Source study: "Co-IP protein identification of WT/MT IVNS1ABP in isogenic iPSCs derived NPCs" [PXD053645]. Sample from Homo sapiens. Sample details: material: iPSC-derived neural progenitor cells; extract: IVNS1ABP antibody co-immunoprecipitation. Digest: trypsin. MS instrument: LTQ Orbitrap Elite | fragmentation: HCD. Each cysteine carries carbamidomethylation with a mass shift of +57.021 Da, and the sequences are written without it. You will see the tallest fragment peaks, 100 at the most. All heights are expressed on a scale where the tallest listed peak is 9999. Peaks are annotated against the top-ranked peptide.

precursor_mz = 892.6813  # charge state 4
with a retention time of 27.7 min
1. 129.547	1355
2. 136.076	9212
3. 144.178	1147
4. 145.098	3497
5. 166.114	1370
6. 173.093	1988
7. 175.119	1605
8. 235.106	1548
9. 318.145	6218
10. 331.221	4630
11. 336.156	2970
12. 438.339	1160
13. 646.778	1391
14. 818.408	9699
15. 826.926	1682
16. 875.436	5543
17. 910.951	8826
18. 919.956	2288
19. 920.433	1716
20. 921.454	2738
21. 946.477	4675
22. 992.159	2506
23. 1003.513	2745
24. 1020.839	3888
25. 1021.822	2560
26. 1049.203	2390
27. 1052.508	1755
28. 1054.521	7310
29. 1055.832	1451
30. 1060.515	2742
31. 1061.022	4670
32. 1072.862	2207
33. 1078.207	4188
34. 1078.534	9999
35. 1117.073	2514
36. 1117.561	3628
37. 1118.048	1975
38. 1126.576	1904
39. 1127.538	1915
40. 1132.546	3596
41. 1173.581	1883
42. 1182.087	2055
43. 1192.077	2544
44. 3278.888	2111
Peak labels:
m/z 175.119: y1
m/z 331.221: y2
m/z 166.114: y2²⁺
m/z 946.477: y7
m/z 818.408: y13²⁺
m/z 875.436: y14²⁺
m/z 910.951: y15²⁺
m/z 1060.515: y18²⁺
m/z 1117.073: y19²⁺
m/z 1020.839: y26³⁺
m/z 1054.521: y27³⁺
m/z 1078.207: y28³⁺
m/z 1132.546: y29³⁺
m/z 173.093: b2
m/z 336.156: b3
m/z 318.145: b3-H2O
m/z 145.098: a2
m/z 136.076: imm. Y
m/z 1061.022: y18²⁺ M+1
m/z 1078.534: y28³⁺ M+1
Suggested sequence: ATYATSDFTLLELNNAANPAFNLFWAGWDRR with a sodium ion in place of a proton (+21.982 Da) (unlocalised)
Chance of being right: 0.40
Next best: another sequence or form (prob. 0.60)